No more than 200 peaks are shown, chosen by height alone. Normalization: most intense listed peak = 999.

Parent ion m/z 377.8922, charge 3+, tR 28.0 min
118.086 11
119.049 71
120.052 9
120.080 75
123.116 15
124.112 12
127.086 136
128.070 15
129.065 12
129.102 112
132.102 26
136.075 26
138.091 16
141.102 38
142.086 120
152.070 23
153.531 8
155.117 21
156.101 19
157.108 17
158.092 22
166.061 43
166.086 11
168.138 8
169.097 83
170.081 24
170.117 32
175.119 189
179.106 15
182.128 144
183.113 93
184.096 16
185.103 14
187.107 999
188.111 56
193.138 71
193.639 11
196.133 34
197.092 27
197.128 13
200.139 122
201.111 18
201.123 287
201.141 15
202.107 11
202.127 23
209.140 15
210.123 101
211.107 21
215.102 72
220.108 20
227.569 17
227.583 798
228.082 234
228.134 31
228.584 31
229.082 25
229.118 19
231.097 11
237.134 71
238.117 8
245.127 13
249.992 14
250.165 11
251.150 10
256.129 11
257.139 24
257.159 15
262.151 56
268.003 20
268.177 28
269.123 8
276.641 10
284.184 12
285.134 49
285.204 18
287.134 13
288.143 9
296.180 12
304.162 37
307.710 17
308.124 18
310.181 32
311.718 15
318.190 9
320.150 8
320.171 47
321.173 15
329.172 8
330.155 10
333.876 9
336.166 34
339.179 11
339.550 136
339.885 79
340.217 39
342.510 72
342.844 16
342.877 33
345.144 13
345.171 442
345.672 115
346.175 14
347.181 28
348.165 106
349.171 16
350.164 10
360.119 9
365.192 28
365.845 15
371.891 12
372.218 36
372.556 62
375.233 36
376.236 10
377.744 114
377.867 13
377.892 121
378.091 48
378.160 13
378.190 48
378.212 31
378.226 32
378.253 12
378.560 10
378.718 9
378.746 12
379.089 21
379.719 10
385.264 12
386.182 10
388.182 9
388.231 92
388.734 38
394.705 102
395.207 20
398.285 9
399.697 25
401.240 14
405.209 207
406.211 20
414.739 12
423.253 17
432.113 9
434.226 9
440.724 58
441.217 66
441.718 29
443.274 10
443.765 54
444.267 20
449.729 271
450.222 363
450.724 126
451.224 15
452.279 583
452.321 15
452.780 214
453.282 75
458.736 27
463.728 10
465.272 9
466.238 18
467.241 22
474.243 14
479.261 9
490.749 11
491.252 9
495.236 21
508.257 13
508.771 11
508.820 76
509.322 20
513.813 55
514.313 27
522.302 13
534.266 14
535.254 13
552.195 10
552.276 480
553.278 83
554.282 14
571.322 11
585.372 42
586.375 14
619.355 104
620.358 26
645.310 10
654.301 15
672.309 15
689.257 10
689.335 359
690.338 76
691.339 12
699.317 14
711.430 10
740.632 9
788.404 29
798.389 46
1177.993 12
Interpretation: DLKRPFLSR - 99%
Formula: C51H86N16O13
Monoisotopic mass: 1130.6560 Da
Neutral mass: 1130.655 Da
Labelled peaks:
y1	175.119
y2	262.151
y3	375.233
y4	522.302
y5	619.355
y5++	310.181
y6++	388.231
y7++	452.279
y8++	508.820
y8+++	339.550
b2	229.118
b4++	257.159
y1-H2O	157.108
y1-NH3	158.092
y2-NH3	245.127
y6-NH3++	379.719
y7-H2O++	443.274
y7-NH3++	443.765
b2-H2O	211.107
a2	201.123
parent-H2O+++	371.891
parent-NH3+++	372.218
parent+++	377.892
F immonium	120.080
a2 isotope	202.127
y8+++ isotope	339.885
y8+++ 2nd isotope	340.217
y3 isotope	376.236
y6++ isotope	388.734
y7-NH3++ isotope	444.267
y7++ isotope	452.780
y7++ 2nd isotope	453.282
y8++ isotope	509.322
y5 isotope	620.358

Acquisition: Sample from Homo sapiens. Experimental condition: strain: LP-1; material: cell line MHC class I immunopeptides; extract: 20% acetonitrile C18 elution. Digestion: none; peptides measured without protease treatment. Tandem mass spectra were obtained on Q Exactive by means of HCD fragmentation.